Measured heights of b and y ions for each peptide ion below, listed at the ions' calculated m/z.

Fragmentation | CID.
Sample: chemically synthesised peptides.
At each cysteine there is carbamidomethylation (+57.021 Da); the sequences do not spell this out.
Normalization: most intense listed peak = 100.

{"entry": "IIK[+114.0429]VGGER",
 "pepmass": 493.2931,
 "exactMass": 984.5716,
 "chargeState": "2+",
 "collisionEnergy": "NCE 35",
 "ms2": [[175.119, 6, "y_1"], [227.175, 19, "b_2"], [304.162, 3, "y_2"], [341.716, 1, "b_6 2+"], [361.183, 9, "y_3"], [380.209, 85, "y_6 2+"], [418.204, 64, "y_4"], [436.751, 68, "y_7 2+"], [469.313, 54, "b_3"], [517.273, 97, "y_5"], [568.382, 25, "b_4"], [625.403, 4, "b_5"], [682.425, 1, "b_6"], [759.411, 100, "y_6"], [811.467, 5, "b_7"], [872.495, 4, "y_7"]]}

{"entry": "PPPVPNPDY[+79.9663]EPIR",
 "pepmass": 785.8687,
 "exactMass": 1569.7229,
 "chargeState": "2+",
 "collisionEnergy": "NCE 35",
 "ms2": [[385.256, 10, "y_3"], [391.234, 40, "b_4"], [485.208, 4, "y_7 2+"], [488.287, 1, "b_5"], [514.298, 4, "y_4"], [542.229, 3, "y_8 2+"], [590.755, 27, "y_9 2+"], [602.330, 9, "b_6"], [640.290, 3, "y_10 2+"], [688.816, 14, "y_11 2+"], [737.342, 80, "y_12 2+"], [757.328, 23, "y_5"], [814.409, 17, "b_8"], [872.355, 1, "y_6"], [969.408, 33, "y_7"], [1057.439, 3, "b_9"], [1083.451, 4, "y_8"], [1180.503, 100, "y_9"], [1186.482, 9, "b_10"], [1279.572, 1, "y_10"], [1376.625, 12, "y_11"], [1396.618, 5, "b_12"]]}

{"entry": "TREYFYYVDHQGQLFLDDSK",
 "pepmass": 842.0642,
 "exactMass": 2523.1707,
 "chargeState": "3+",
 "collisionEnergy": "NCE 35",
 "ms2": [[349.172, 13, "y_3"], [387.199, 1, "b_3"], [464.199, 10, "y_4"], [511.761, 2, "y_9 2+"], [550.262, 2, "b_4"], [577.283, 13, "y_5"], [619.280, 2, "b_9 2+"], [644.320, 20, "y_11 2+"], [687.809, 14, "b_10 2+"], [697.330, 11, "b_5"], [701.833, 8, "y_12 2+"], [724.351, 18, "y_6"], [751.368, 3, "y_13 2+"], [751.839, 55, "b_11 2+"], [780.349, 13, "b_12 2+"], [832.899, 8, "y_14 2+"], [844.379, 5, "b_13 2+"], [860.394, 16, "b_6"], [900.921, 36, "b_14 2+"], [914.431, 3, "y_15 2+"], [965.494, 9, "y_8"], [974.455, 34, "b_15 2+"], [987.965, 2, "y_16 2+"], [1022.515, 57, "y_9"], [1023.457, 47, "b_7"], [1030.997, 21, "b_16 2+"], [1069.497, 3, "y_17 2+"], [1088.510, 48, "b_17 2+"], [1122.526, 19, "b_8"], [1134.018, 19, "y_18 2+"], [1146.024, 100, "b_18 2+"], [1150.574, 14, "y_10"], [1189.540, 15, "b_19 2+"], [1237.552, 52, "b_9"], [1287.633, 4, "y_11"], [1374.611, 9, "b_10"], [1402.660, 5, "y_12"], [1502.670, 3, "b_11"]]}

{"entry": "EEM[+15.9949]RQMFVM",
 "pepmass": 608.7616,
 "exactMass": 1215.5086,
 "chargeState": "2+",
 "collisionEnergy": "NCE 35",
 "ms2": [[249.127, 17, "y_2"], [259.092, 3, "b_2"], [396.195, 8, "y_3"], [406.128, 4, "b_3"], [411.168, 11, "b_6 2+"], [479.719, 5, "y_7 2+"], [484.702, 23, "b_7 2+"], [527.236, 5, "y_4"], [534.236, 100, "b_8 2+"], [544.240, 17, "y_8 2+"], [562.229, 4, "b_4"], [690.288, 3, "b_5"], [811.395, 1, "y_6"], [821.328, 13, "b_6"], [958.431, 6, "y_7"], [968.396, 24, "b_7"], [1067.465, 11, "b_8"]]}

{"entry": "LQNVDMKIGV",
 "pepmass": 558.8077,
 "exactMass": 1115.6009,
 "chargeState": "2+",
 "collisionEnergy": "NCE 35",
 "ms2": [[175.108, 4, "y_2"], [242.150, 40, "b_2"], [288.192, 5, "y_3"], [356.193, 15, "b_3"], [416.287, 17, "y_4"], [438.236, 4, "y_8 2+"], [455.261, 25, "b_4"], [471.758, 5, "b_8 2+"], [500.268, 6, "b_9 2+"], [502.266, 7, "y_9 2+"], [547.327, 16, "y_5"], [570.288, 7, "b_5"], [662.354, 66, "y_6"], [701.329, 12, "b_6"], [761.423, 20, "y_7"], [829.424, 9, "b_7"], [875.466, 100, "y_8"], [942.508, 17, "b_8"], [999.529, 3, "b_9"]]}

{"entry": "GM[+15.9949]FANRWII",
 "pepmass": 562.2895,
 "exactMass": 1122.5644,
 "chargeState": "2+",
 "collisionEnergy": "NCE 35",
 "ms2": [[245.186, 9, "y_2"], [423.170, 2, "b_4"], [431.265, 12, "y_3"], [440.200, 15, "b_7 2+"], [460.261, 1, "y_7 2+"], [496.742, 100, "b_8 2+"], [533.779, 13, "y_8 2+"], [537.213, 4, "b_5"], [693.314, 1, "b_6"], [701.409, 2, "y_5"], [772.446, 2, "y_6"], [879.393, 21, "b_7"], [919.515, 4, "y_7"], [992.477, 4, "b_8"]]}

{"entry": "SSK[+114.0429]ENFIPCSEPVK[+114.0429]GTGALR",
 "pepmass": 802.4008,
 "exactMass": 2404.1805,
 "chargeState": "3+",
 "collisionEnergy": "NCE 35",
 "ms2": [[408.738, 3, "y_7 2+"], [416.262, 3, "y_4"], [417.209, 3, "b_3"], [458.272, 1, "y_8 2+"], [506.799, 18, "y_9 2+"], [517.309, 2, "y_5"], [546.252, 4, "b_4"], [571.320, 1, "y_10 2+"], [574.331, 15, "y_6"], [589.269, 3, "b_9 2+"], [614.836, 2, "y_11 2+"], [632.785, 3, "b_10 2+"], [660.295, 2, "b_5"], [694.851, 5, "y_12 2+"], [697.306, 2, "b_11 2+"], [743.378, 100, "y_13 2+"], [745.833, 9, "b_12 2+"], [807.363, 1, "b_6"], [816.469, 8, "y_7"], [873.454, 4, "y_15 2+"], [915.537, 1, "y_8"], [916.436, 4, "b_14 2+"], [920.447, 34, "b_7"], [930.475, 6, "y_16 2+"], [944.947, 1, "b_15 2+"], [994.997, 6, "y_17 2+"], [995.470, 8, "b_16 2+"], [1012.590, 17, "y_9"], [1116.042, 2, "b_19 2+"], [1141.632, 2, "y_10"], [1177.531, 1, "b_9"], [1228.664, 3, "y_11"], [1393.605, 5, "b_11"], [1485.748, 4, "y_13"]]}

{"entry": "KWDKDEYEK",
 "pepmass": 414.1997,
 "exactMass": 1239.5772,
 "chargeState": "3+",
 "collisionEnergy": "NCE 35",
 "ms2": [[147.113, 5, "y_1"], [337.169, 5, "b_5 2+"], [342.148, 2, "y_5 2+"], [406.195, 6, "y_6 2+"], [430.208, 4, "b_3"], [439.219, 9, "y_3"], [463.709, 10, "y_7 2+"], [483.222, 1, "b_7 2+"], [547.743, 27, "b_8 2+"], [556.748, 100, "y_8 2+"], [558.303, 5, "b_4"], [568.261, 6, "y_4"], [683.288, 5, "y_5"], [811.383, 1, "y_6"]]}